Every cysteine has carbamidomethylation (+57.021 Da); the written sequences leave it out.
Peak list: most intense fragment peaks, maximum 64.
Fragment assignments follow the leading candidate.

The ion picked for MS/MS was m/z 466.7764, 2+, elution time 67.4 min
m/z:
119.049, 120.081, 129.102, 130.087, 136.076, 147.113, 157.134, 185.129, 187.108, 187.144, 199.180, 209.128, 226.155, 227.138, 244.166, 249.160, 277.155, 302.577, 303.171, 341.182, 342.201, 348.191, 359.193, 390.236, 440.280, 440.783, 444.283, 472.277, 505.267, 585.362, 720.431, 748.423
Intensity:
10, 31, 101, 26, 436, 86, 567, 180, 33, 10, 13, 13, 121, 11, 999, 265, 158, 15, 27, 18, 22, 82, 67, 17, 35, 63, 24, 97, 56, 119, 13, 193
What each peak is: 147.11 (y1), 244.17 (y2), 359.19 (y3), 472.28 (y4), 585.36 (y5), 748.42 (y6), 185.13 (b2), 348.19 (b3), 129.10 (y1-18), 130.09 (y1-17), 226.16 (y2-18), 227.14 (y2-17), 341.18 (y3-18), 157.13 (a2), 249.16 (LY-28 internal), 277.16 (LY internal), 342.20 (IID internal), 390.24 (LYI internal), 505.27 (YIID internal), 136.08 (imm Y)
Interpretation: ALYIIDPK (very strong)
Theoretical neutral mass: 931.5379 Da | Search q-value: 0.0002 | Source protein: 1-Cys peroxiredoxin (GEV33_013510, A0A8J6H714) | Location: 130-137 | Precursor neutral mass: 931.538 Da

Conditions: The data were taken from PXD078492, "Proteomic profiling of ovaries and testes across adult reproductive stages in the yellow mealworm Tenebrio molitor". organism=Tenebrio molitor. The sample: material: ovary; time: 1 days post-eclosion. Proteins were subjected to digestion with trypsin. Fragmentation was carried out by HCD, with Q Exactive HF as the instrument.